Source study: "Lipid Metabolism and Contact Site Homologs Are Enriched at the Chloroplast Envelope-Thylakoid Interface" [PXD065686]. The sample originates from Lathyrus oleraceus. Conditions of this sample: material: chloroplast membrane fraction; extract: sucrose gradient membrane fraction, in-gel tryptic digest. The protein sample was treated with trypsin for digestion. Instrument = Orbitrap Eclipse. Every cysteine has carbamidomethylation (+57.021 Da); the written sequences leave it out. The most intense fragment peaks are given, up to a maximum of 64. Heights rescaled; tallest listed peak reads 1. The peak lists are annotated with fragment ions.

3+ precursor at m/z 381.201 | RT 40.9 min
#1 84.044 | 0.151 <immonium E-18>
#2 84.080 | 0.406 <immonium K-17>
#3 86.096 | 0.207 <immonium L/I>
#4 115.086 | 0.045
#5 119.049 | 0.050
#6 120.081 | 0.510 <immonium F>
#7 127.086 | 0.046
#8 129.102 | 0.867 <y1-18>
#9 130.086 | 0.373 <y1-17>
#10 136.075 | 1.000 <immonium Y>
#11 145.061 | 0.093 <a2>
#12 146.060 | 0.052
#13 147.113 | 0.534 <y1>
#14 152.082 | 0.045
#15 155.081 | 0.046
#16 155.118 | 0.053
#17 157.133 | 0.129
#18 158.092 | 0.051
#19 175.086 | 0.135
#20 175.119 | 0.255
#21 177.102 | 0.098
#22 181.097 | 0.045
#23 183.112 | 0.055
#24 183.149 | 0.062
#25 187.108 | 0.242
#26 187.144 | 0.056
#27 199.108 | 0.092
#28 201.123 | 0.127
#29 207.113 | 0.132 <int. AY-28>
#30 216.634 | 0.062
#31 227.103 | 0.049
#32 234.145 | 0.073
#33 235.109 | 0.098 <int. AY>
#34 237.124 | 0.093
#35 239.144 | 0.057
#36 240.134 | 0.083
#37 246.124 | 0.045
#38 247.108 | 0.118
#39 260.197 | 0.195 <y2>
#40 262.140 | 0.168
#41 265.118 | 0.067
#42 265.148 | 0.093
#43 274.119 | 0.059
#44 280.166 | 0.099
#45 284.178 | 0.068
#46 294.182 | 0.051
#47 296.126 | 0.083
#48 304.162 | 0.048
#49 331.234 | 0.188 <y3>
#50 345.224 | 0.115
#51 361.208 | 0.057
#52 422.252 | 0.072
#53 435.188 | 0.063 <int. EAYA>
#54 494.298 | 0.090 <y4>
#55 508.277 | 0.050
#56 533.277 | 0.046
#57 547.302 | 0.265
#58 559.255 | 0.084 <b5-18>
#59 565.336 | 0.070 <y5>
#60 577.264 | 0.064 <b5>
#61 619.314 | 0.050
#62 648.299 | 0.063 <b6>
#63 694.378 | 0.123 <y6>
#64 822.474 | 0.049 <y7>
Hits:
1. N[Deamidated]GFKEAYAIK, good, 95%
Molecular formula: C53H80N12O16
Intensity explained: 59%
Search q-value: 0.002
Source protein: Rhodanese-like domain-containing protein 4A, chloroplastic (KIW84_033341, A0A9D4Y0E4)
Position in protein: 217-226
Neutral mass: 1140.581 Da